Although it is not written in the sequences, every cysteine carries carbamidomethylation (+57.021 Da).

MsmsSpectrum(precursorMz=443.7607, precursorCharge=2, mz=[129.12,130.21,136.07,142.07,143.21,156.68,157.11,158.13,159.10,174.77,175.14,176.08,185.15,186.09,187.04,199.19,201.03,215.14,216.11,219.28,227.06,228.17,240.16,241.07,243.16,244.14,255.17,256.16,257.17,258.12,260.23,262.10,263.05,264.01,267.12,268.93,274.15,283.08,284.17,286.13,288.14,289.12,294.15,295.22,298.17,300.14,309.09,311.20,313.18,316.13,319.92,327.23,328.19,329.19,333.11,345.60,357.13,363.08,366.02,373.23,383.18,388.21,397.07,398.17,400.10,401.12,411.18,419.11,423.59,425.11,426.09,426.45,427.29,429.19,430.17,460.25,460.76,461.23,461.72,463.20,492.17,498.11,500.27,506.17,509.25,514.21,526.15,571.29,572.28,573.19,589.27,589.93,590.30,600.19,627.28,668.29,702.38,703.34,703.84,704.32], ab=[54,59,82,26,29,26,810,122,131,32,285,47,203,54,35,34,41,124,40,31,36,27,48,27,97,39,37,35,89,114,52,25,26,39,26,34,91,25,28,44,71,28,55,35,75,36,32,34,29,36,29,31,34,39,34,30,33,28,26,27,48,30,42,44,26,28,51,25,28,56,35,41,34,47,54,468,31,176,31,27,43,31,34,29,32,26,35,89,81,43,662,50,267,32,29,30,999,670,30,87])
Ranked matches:
  AIIEWVR: 99%
Monoisotopic mass: 885.5072 Da; Precursor error: -0.4 ppm; Source protein: uroporphyrinogen-III C-methyltransferase (Tery_3325, Q10Z96); Order not fixed by the main ion series: A1-I2
Fragment assignments:
ion	m/z
a2 or y1-H2O	157.11
imm. W	159.10
y1	175.14
b2	185.15
y2-NH3	257.17
y2	274.15
b3	298.17
y3	460.25
y4-H2O	571.29
y4	589.27
y5	702.38

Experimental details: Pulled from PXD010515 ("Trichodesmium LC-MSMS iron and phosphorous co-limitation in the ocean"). Source species: Trichodesmium erythraeum IMS101. Experimental condition: strain: IMS101. Proteolytic enzyme: trypsin. Acquisition was done on Orbitrap Fusion. Fragments were measured at unit resolution, so match them within 0.5 m/z.